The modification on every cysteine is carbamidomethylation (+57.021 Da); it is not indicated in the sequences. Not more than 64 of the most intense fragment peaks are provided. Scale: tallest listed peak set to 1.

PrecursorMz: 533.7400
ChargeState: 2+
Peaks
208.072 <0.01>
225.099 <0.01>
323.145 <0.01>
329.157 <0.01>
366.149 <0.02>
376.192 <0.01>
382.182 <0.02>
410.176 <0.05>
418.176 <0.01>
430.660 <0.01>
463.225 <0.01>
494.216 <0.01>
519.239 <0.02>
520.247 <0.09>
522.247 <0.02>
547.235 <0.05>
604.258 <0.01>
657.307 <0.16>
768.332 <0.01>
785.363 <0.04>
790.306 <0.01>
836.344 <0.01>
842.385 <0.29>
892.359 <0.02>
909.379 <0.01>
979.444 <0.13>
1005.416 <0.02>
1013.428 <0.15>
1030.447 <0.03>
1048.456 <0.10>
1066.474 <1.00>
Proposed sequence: SHGQHGSGSGR [confident, 99%]
Calculated monoisotopic mass: 1065.4700 Da; Precursor error: -4.3 ppm; Backbone bonds with an ion: 9 of 10; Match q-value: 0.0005; From protein: Hornerin (HRNR, Q86YZ3); Organism: Homo sapiens; Specificity: one end was not made by the enzyme
Assigned peaks: {"b2+": 225.10, "int HGQ": 323.15, "y7++": 329.16, "b8-NH3++": 366.15, "y4+": 376.19, "a4+": 382.18, "b4+": 410.18, "b9++": 418.18, "y5+": 463.23, "a5+": 519.24, "y6+": 520.25, "b5+": 547.24, "b6+": 604.26, "y7+": 657.31, "y8-NH3+": 768.33, "y8+": 785.36, "y9+": 842.39, "b10+": 892.36, "y10+": 979.44, "prec+": 1066.47}

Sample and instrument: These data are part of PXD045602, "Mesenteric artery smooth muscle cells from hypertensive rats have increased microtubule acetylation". Sample: Rattus norvegicus. The sample: material: mesenteric artery; extract: anti-acetylated tubulin immunoprecipitation, trypsin and Glu-C digest. The enzyme used for digestion was trypsin. Instrument for these spectra: timsTOF Pro. The peak lists were processed by MaxQuant, which moves fragments of known charge to their 1+ m/z.